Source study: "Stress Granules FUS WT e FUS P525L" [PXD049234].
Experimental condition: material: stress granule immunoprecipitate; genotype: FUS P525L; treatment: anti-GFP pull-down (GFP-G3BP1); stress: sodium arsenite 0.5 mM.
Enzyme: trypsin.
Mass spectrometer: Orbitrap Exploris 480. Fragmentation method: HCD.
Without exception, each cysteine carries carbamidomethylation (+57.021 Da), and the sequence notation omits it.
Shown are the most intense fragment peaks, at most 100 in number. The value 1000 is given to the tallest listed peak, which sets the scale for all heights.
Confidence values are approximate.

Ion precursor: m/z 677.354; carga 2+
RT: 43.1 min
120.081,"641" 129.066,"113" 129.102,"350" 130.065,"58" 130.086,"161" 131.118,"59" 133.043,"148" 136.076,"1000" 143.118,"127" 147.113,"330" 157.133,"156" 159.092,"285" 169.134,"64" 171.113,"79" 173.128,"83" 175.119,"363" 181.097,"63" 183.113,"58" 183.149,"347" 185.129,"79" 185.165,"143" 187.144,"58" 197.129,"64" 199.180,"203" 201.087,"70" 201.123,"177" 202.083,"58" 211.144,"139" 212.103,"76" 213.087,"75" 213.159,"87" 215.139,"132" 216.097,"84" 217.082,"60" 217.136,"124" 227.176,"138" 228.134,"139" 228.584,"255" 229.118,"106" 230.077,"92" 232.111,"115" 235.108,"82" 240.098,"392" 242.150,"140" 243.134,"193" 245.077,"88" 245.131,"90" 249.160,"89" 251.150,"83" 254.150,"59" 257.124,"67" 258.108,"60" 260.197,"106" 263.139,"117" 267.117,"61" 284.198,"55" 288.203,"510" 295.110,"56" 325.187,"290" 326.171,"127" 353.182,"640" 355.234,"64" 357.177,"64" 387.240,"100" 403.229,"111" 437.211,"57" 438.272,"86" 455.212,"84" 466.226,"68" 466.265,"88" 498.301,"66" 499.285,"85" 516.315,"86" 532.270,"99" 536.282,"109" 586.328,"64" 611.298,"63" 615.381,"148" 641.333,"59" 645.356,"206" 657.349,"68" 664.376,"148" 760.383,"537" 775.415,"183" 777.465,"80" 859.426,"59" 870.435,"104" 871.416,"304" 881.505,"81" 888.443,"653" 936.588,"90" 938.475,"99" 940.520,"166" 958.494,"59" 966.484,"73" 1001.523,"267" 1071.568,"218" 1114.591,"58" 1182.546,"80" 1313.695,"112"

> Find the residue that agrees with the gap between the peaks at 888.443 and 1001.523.
The difference is 113.080, which corresponds to leucine or isoleucine (L/I), residue mass 113.084.

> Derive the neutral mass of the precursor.
M = (m/z − 1.00728) × 2 = 1352.693 Da.

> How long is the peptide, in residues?
Its length is 11 residues.

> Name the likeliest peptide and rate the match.
[-17.0265]-QQLLQDLEDLR
P(correct): 99%

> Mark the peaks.
175.119 y1; 288.203 y2; 403.229 y3; 532.270 y4; 645.356 y5; 760.383 y6; 888.443 y7; 1001.523 y8; 240.098 b2; 353.182 b3; 466.265 b4; 870.435 y7-H2O; 871.416 y7-NH3; 212.103 a2; 325.187 a3; 438.272 a4; 355.234 int QLL; 357.177 int LQD

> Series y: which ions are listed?
y1, y2, y3, y4, y5, y6, y7 and y8.

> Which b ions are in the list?
b2, b3 and b4.

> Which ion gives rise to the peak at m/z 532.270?
What appears at m/z 532.270 is y4, namely the last 4 residues (EDLR), charge 1+.

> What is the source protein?
Ninein (NIN, Q8N4C6), residues 913 to 923.